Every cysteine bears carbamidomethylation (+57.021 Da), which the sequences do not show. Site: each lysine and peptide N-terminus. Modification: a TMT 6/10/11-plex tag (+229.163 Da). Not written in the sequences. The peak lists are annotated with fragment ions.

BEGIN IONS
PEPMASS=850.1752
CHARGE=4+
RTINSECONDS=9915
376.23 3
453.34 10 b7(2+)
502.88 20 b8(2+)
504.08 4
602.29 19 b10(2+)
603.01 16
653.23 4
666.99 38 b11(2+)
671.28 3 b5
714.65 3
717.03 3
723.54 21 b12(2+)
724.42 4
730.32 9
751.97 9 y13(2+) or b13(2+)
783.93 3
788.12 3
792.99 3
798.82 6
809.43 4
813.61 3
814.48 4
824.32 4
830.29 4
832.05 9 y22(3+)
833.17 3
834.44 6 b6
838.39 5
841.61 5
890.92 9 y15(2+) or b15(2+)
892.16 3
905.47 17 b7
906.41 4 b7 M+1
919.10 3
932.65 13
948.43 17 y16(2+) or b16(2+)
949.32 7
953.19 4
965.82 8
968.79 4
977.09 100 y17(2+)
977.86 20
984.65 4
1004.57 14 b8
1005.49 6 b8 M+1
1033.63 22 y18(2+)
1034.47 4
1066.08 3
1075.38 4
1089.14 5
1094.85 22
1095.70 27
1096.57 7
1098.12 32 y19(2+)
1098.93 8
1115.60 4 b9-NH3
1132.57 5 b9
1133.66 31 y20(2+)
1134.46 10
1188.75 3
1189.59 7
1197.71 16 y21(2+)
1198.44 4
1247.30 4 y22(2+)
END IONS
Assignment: ALLGSYAVQAELGDYDAEEHVGNYVSELR
Match confidence: high, 99%
Precursor mass error: +1.2 ppm
Share of listed intensity explained: 61%
Bonds covered: 8 of 28
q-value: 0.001
Protein match: Band 4.1-like protein 1 (EPB41L1, Q9H4G0)
Protein's organism: Homo sapiens
Termini: one end was not made by the enzyme
Stretches of unproven order: A1-S5, G13-R29

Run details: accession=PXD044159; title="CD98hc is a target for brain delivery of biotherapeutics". Biological source: Homo sapiens. Proteolytic enzyme: trypsin. For these measurements the instrument was Orbitrap Fusion and fragmentation was done by CID. Fragment m/z values are accurate only to about 0.5.